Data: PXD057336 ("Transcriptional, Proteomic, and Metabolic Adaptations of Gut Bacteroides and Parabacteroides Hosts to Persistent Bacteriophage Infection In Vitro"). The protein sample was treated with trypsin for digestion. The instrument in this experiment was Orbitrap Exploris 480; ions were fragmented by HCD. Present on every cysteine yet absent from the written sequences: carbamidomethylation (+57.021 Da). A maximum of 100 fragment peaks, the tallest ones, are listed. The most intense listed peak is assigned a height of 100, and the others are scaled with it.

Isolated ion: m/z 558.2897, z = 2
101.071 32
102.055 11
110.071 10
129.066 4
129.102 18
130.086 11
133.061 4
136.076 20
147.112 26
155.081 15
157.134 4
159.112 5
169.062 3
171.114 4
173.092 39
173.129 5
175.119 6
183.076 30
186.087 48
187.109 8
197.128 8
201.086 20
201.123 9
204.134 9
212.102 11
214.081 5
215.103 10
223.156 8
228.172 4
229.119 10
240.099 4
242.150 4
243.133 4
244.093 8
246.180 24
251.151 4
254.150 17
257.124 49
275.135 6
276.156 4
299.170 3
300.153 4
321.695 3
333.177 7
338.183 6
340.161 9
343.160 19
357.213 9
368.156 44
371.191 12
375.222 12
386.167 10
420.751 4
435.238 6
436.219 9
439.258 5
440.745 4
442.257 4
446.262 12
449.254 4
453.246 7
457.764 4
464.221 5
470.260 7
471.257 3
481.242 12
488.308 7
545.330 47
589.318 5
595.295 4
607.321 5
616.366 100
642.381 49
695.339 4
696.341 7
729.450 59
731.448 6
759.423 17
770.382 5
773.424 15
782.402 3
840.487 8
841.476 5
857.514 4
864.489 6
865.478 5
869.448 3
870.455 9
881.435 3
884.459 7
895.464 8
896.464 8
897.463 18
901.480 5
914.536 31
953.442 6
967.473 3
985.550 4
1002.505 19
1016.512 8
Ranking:
- VDQMPVLEGK | firm, 99%
PTMs: none
Elemental formula: C48H82N12O16S
Precursor error: -3.9 ppm
Share of listed intensity explained: 24%
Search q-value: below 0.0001
Observed mass: 1114.565 Da
Fragment annotation: 101.071 (Imm-Q); 102.055 (Imm-E); 129.102 (y1-H2O); 130.086 (y1-NH3); 147.112 (y1); 187.109 (a2); 204.134 (y2); 215.103 (b2); 321.695 (y6²⁺); 333.177 (y3); 343.160 (b3); 446.262 (y4); 545.330 (y5); 642.381 (y6); 773.424 (y7); 884.459 (y8-NH3); 901.480 (y8); 1016.512 (y9)